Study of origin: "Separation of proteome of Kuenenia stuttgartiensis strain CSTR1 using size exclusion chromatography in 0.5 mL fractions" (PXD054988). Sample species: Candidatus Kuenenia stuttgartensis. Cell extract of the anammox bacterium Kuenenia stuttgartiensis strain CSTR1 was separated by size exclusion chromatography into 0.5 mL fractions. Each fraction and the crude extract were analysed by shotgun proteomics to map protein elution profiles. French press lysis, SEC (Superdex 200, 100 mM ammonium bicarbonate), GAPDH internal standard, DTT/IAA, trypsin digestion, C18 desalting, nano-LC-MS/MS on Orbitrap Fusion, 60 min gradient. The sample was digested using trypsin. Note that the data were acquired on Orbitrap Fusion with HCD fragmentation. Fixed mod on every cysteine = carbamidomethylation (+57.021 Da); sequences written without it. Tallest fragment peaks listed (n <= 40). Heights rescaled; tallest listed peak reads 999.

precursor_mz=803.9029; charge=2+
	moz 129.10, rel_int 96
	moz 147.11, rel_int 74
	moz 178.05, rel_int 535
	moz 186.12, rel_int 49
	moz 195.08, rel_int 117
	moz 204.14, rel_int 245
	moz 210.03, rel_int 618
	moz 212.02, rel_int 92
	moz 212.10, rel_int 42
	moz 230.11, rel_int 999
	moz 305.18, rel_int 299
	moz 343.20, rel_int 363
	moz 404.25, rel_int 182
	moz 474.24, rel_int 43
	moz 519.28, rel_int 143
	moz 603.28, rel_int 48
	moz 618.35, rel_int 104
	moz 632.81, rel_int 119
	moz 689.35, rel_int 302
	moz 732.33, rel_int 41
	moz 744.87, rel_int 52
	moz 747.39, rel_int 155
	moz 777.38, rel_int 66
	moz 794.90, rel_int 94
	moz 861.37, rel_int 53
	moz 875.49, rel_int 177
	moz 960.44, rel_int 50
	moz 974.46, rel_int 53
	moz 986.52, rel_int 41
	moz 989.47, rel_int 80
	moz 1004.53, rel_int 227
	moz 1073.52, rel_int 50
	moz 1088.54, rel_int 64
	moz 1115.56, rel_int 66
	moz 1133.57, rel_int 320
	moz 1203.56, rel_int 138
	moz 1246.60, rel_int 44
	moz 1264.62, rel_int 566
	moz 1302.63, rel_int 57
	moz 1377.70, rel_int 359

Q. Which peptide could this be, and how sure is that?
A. TQIMEEKEVDVTGK
Confidence: 0.99

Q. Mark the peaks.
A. 230.11 (b2) | 1264.62 (y11) | 343.20 (b3) | 1377.70 (y12) | 1133.57 (y10) | 689.35 (y12++) | 305.18 (y3) | 204.14 (y2) | 1004.53 (y9) | 404.25 (y4) | 875.49 (y8) | 747.39 (y7) | 519.28 (y5) | 1203.56 (b10) | 632.81 (y11++) | 618.35 (y6) | 129.10 (y1-H2O) | 794.90 (prec-H2O++) | 989.47 (b8) | 147.11 (y1) | 1115.56 (y10-H2O) | 1088.54 (b9) | 1302.63 (b11) | 744.87 (y13-NH3++) | 186.12 (y2-H2O) | 603.28 (b5) | 1246.60 (y11-H2O) | 474.24 (b4) | 212.10 (b2-H2O) | 986.52 (y9-H2O) | 732.33 (b6)

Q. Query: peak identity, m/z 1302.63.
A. At m/z 1302.63: b11, corresponding to the first 11 residues (TQIMEEKEVDV), charge 1+.

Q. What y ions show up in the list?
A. y1, y2, y3, y4, y5, y6, y7, y8, y9, y10, y11 and y12.